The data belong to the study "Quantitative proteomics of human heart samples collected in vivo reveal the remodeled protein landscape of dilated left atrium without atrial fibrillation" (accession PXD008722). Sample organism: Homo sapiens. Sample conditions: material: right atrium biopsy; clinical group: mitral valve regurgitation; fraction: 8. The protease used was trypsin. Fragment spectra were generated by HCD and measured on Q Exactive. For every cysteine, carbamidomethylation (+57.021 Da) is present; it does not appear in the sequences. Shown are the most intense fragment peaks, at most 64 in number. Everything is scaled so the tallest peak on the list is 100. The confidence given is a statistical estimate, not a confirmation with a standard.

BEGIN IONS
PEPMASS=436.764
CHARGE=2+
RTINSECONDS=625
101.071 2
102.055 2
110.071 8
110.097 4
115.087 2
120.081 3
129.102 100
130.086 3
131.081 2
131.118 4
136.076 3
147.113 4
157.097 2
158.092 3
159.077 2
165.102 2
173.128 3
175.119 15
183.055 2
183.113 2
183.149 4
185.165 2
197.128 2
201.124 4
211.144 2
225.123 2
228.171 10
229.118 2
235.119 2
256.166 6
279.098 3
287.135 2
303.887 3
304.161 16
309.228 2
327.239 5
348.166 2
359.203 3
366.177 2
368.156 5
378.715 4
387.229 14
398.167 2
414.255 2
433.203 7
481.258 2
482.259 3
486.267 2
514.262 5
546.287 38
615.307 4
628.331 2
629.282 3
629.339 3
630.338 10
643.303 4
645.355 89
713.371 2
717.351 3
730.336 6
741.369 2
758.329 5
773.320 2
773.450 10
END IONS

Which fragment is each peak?
175.119 = y1, 304.161 = y2, 433.203 = y3, 546.287 = y4, 645.355 = y5, 773.450 = y6, 387.229 = y6^2+, 228.171 = b2, 327.239 = b3, 158.092 = y1-NH3, 287.135 = y2-NH3, 628.331 = y5-NH3, 378.715 = y6-NH3^2+, 211.144 = b2-NH3, 309.228 = b3-H2O, 102.055 = imm(E)

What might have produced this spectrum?
- VKVLEER [0.99]